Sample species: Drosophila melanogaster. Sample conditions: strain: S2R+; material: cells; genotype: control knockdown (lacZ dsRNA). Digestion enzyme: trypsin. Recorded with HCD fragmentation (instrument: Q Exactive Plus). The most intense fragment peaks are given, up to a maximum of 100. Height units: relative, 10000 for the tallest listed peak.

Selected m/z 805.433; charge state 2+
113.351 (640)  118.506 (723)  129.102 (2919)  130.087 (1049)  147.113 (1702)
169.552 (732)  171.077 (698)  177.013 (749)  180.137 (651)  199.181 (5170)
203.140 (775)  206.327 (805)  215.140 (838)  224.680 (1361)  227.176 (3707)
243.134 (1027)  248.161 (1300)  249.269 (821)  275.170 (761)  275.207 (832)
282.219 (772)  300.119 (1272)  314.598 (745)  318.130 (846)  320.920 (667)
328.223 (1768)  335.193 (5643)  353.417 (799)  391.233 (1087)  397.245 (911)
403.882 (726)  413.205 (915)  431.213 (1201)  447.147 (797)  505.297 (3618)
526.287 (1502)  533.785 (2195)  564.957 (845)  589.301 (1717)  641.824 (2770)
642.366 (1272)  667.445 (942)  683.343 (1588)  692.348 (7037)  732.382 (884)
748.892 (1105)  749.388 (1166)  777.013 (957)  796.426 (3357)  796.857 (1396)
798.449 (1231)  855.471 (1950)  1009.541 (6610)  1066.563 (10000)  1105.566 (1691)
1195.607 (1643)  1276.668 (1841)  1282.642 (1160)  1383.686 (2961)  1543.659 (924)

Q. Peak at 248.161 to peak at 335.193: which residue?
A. The two peaks differ by 87.032; this matches serine (S), residue mass 87.032.

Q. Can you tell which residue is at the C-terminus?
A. K, that is, lysine.

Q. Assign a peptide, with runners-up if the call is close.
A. LLTSEGPGGGVHGISTK
How sure: confident, 99%

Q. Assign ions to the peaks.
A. {"y(1)-H2O": 129.102, "y(1)-NH3": 130.087, "y(1)": 147.113, "a(2)": 199.181, "internal LT": 215.140, "b(2)": 227.176, "y(2)": 248.161, "internal TSE-H2O": 300.119, "internal TSE": 318.130, "b(3)": 328.223, "y(3)": 335.193, "b(4)-H2O": 397.245, "internal LTSE": 431.213, "y(5)": 505.297, "b(5)-H2O": 526.287, "y(12)²⁺": 533.785, "y(13)-H2O²⁺": 589.301, "y(14)²⁺": 641.824, "y(15)-H2O²⁺": 683.343, "y(15)²⁺": 692.348, "b(16)²⁺": 732.382, "y(16)²⁺": 748.892, "y(16)²⁺+i": 749.388, "prec-H2O²⁺": 796.426, "y(8)": 798.449, "y(9)": 855.471, "y(11)": 1009.541, "y(12)": 1066.563, "b(12)": 1105.566, "y(13)": 1195.607, "y(14)": 1282.642, "y(15)": 1383.686}

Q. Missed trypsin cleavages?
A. There are none.